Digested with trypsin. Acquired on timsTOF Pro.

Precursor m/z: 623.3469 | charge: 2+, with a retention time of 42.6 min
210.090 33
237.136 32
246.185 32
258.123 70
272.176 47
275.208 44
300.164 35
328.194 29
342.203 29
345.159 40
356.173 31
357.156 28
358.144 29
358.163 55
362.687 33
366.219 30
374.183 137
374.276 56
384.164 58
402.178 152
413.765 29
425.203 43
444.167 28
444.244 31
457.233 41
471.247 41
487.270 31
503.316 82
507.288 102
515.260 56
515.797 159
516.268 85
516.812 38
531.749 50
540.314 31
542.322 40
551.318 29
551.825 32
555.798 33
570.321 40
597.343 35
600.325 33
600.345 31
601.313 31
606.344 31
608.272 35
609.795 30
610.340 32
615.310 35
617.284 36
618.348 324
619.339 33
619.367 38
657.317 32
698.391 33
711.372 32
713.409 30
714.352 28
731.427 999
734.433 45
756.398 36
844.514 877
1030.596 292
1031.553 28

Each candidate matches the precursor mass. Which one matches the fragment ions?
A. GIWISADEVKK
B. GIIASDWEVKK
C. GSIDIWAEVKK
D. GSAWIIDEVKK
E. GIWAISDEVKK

D, namely GSAWIIDEVKK.

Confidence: almost certain
Assigned peaks: [(275.208, "y2"), (374.276, "y3"), (503.316, "y4"), (618.348, "y5"), (731.427, "y6"), (366.219, "y6(2+)"), (844.514, "y7"), (1030.596, "y8"), (515.797, "y8(2+)"), (551.318, "y9(2+)"), (402.178, "b4"), (515.260, "b5"), (600.345, "y5-H2O"), (601.313, "y5-NH3"), (713.409, "y6-H2O"), (507.288, "y8-NH3(2+)"), (542.322, "y9-H2O(2+)"), (384.164, "b4-H2O"), (610.340, "b6-H2O"), (374.183, "a4"), (487.270, "a5"), (258.123, "int AW"), (342.203, "int IID"), (358.163, "int IDE"), (471.247, "int IIDE"), (551.825, "y9(2+) iso1")]